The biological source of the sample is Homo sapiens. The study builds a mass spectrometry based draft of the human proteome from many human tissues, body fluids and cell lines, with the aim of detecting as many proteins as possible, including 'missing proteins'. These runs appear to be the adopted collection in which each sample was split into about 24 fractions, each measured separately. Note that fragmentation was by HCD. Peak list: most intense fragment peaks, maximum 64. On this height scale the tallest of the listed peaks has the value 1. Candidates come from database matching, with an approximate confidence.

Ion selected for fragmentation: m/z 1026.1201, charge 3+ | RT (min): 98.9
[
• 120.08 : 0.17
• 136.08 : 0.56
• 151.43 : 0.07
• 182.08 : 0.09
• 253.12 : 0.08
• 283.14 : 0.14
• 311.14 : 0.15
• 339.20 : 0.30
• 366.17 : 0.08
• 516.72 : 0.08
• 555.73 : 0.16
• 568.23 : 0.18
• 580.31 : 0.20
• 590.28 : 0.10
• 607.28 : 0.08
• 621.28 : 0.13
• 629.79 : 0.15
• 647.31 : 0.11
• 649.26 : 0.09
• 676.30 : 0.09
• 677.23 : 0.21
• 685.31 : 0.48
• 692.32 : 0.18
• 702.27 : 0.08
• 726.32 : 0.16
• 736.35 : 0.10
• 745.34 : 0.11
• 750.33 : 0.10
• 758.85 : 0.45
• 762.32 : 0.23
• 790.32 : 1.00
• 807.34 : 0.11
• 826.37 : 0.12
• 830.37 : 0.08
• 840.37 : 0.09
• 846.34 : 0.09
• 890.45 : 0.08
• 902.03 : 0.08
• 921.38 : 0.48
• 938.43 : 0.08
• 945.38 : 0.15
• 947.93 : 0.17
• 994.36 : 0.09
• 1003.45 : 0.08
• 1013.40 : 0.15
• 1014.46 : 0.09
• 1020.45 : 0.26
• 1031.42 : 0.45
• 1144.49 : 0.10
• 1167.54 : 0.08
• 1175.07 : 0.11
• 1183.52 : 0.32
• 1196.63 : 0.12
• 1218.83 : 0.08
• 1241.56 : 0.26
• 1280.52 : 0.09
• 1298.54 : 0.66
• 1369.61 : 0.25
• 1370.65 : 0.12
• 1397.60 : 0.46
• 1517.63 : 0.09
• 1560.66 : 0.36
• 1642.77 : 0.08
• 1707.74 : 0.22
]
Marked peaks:
120.08	imm(F)
136.08	imm(Y)
182.08	y1
253.12	y2
283.14	int. FY-CO
311.14	int. FY
339.20	int. PLQ
555.73	b10-H2O^2
580.31	int. PGSPLQ
590.28	y5
621.28	b11^2
647.31	y6
676.30	b12-H2O^2
677.23	b5
685.31	b12^2
726.32	b6-CH4SO
750.33	b13-NH3^2
758.85	b13^2
762.32	a6
790.32	b6
807.34	y7
840.37	b14^2
921.38	y8
938.43	b16-H2O^2
1013.40	b9-H2O
1014.46	y17-H2O^2
1020.45	y9
1031.42	b9
1183.52	y10
1241.56	b11
1280.52	y11-H2O
1298.54	y11
1369.61	b12
1397.60	y12
1560.66	y13
1707.74	y14
Proposed sequence: YDNM[Oxidation]HIPGSPLQFYVDYVNC[Carbamidomethyl]GHVTAY, probability 0.99
Theoretical neutral mass: 3075.3531 Da
Precursor mass error: -4.8 ppm
Share of listed intensity explained: 76%
Bond coverage: 16 of 25
Source protein: Filamin-A (FLNA, P21333)
Residues: 1846-1871
Organism: Homo sapiens
Neutral mass: 3075.338 Da